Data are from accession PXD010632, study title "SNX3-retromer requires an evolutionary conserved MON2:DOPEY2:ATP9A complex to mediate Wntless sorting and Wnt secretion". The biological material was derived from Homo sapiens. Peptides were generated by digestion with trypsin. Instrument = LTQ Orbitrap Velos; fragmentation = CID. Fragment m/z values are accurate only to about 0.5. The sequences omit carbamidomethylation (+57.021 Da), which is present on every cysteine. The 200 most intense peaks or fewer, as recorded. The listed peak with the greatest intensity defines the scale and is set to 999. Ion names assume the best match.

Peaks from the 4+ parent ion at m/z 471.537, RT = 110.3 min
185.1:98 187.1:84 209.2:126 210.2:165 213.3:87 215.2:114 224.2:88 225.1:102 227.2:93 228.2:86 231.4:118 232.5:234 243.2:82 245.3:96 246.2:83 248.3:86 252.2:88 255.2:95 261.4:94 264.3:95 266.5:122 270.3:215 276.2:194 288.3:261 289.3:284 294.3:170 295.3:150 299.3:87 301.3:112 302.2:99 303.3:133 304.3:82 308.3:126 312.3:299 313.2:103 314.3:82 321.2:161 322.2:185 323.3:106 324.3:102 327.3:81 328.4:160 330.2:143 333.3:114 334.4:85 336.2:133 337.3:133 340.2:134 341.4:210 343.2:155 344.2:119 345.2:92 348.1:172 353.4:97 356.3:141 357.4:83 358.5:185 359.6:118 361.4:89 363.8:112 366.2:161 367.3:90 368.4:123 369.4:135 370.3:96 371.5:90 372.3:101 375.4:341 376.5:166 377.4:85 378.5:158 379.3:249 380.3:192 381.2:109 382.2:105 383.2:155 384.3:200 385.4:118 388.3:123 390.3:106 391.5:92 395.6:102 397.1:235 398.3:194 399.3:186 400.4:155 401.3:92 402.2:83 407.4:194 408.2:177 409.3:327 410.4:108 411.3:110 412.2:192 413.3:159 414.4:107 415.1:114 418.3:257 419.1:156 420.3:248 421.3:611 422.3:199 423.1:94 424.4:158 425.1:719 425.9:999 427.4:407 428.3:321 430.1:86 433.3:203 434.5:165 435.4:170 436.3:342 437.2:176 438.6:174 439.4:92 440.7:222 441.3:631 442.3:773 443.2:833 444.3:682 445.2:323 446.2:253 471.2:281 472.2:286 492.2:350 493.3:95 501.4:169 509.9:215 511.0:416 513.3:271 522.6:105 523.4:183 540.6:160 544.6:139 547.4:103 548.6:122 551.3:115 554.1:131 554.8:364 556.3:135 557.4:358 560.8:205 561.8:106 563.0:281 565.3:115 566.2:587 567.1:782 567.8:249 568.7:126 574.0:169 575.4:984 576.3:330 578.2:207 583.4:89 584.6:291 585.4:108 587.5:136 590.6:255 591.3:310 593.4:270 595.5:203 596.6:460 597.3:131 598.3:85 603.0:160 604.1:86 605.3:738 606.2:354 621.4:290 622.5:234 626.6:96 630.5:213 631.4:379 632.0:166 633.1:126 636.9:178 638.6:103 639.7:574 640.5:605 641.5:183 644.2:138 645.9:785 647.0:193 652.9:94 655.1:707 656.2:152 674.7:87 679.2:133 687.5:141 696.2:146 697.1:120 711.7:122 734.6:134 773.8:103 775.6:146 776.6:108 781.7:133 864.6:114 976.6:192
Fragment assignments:
- 185.1: b2
- 322.2: b3
- 375.4: y3
- 379.3: b4
- 492.2: b5
- 493.3: b5 13C
- 511.0: y9^2
- 554.8: b10^2
- 575.4: y5
- 576.3: y5 13C
- 605.3: b6 or b11^2
- 639.7: y11^2
- 655.1: b12^2
- 976.6: b9
Peptide: LAHGLLEELK[+4.0251]TVLSSHK[+4.0251] (confidence 99%)
Modified residues: a SILAC label on K10 and a SILAC label on K17 | Chemical formula: C84H135[2H]8N23O25 | Bond coverage: 10 of 16 | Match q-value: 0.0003 | Observed mass: 1882.119 Da | Stretches of unproven order: L1-A2, T11-V12, L13-S14, S15-K17